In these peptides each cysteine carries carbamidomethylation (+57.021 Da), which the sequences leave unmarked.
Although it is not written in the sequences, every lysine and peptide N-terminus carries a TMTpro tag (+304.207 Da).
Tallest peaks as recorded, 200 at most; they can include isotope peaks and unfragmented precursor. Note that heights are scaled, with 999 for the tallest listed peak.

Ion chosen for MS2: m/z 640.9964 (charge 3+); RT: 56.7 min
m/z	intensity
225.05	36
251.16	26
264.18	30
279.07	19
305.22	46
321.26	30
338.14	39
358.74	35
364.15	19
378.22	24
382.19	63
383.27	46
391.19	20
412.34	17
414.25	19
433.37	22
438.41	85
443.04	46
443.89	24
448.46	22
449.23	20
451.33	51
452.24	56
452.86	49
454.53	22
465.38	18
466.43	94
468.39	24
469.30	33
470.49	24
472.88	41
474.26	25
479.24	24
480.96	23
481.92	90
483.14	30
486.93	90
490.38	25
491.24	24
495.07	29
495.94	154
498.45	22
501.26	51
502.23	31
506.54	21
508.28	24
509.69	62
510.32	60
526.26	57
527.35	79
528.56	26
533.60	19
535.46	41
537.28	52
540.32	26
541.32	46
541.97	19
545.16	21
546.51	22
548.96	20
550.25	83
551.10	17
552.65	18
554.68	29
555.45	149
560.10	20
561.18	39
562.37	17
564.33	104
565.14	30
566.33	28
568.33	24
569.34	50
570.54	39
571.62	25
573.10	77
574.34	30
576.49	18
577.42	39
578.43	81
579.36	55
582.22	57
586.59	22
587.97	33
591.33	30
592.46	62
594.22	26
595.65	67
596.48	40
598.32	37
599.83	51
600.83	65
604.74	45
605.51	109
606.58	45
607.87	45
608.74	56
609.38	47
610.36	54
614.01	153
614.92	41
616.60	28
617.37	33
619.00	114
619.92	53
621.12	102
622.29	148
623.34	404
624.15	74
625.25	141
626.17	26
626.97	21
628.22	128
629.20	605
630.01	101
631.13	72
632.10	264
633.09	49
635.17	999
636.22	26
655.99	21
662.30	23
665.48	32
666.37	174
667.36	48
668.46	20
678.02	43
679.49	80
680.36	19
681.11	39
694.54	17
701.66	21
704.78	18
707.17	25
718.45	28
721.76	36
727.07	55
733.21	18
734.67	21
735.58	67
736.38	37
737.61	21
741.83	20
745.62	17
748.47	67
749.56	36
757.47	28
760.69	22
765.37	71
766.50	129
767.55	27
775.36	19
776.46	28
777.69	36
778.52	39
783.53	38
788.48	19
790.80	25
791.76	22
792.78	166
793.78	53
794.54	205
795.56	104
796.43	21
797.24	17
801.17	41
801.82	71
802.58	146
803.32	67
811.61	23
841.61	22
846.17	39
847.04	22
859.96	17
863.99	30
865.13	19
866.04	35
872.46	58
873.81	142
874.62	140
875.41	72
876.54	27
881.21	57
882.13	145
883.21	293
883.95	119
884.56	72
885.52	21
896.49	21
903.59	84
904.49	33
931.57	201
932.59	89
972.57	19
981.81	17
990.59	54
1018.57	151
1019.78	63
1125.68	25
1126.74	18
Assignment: SSLSSHSHQSQIYR [very strong]
Molecular formula: C75[13C]7H130N24[15N]2O27
Mass error: -5.2 ppm
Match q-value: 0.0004
Organism: Homo sapiens
Observed mass: 1919.967 Da
Order not fixed by the main ion series: S1-S2, S10-I12, Y13-R14
Marked peaks:
y7++ 466.43
y12+++ 481.92
b7-H2O++ 486.93
b7++ 495.94
b8-H2O++ 555.45
b8++ 564.33
y9++ 578.43
b3 592.46
y10++ 622.29
prec-H2O+++ 635.17
y5 666.37
y5 iso1 667.36
b4 679.49
b4 iso1 680.36
b5 766.50
b5 iso1 767.55
b12++ 792.78
y6 794.54
y6 iso1 795.56
b6 903.59
b6 iso1 904.49
y7 931.57
y7 iso1 932.59
b7 990.59
y8 1018.57

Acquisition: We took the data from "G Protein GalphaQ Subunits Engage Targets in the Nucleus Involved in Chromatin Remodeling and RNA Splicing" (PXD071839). Origin (species): Homo sapiens. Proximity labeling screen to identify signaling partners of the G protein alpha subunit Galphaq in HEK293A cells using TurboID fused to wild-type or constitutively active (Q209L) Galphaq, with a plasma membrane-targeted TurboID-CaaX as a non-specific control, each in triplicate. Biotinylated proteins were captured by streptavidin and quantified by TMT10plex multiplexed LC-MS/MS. Conditions of this sample: strain: HEK293A; material: cells; extract: streptavidin pulldown of biotinylated proteins; multiplexed conditions: Galphaq(Q209L)-TurboID, Galphaq(wild type)-TurboID, TurboID-CaaX control. The protease here was trypsin. MS2 spectra: CID, acquired on Orbitrap Fusion. The fragment scans are low resolution (about ±0.5 m/z).